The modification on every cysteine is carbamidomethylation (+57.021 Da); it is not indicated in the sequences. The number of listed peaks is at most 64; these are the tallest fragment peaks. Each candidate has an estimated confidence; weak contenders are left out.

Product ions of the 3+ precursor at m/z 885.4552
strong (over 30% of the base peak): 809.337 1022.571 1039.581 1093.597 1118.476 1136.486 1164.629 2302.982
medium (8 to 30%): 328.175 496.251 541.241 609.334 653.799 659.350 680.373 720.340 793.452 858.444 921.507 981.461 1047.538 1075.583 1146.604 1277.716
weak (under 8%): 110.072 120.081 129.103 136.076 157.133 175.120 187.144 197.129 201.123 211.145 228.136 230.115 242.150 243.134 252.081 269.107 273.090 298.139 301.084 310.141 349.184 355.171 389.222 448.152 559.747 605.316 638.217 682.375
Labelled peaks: y1 +R = 175.120; y3 +SS = 349.184; y4 +F = 496.251; y5 +I = 609.334; y6 +A = 680.373; y7 +L = 793.452; y8 +Q = 921.507; y9 +T = 1022.571; y10 +A = 1093.597; y11 +A = 1164.629; y12 +L = 1277.716; b2 +MH = 269.107; b7 = 809.337; b10 +PET = 1136.486; b12++ +IG = 653.799; y10-H2O = 1075.583; y11-H2O = 1146.604; b10-H2O = 1118.476; b10-H2O++ = 559.747; TQ internal = 230.115; QL internal = 242.150; PWAAD internal = 541.241; imm H = 110.072; imm F = 120.081
Ranked matches:
  MHPWAADPETIGALAATQLAIFSSR (confident)
Mods: none
Molecular formula: C119H184N32O35S
Monoisotopic mass: 2653.3323 Da
Bond coverage: 15 of 24
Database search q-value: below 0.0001
Protein: ARM repeats containing protein (BN1205_073260, B9PKH1)
Position in protein: 73-97
Order not fixed by the main ion series: M1-H2, P3-D7, P8-T10, I11-G12

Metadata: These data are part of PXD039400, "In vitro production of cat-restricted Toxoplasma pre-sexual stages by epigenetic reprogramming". The study's record names Homo sapiens and Toxoplasma gondii RH. Recorded for this sample: strain: RH AP2XII-1 mAID / AP2XI-2 mAID; material: infected human foreskin fibroblast cells; genotype: AP2XII-1 and AP2XI-2 conditional double knockdown (auxin-inducible degron); treatment: indole-3-acetic acid (AP2 depletion); time: 48 h; medium: DMEM with 10% fetal bovine serum. Enzymatic digestion was performed using trypsin. Spectrometer: Q Exactive HF.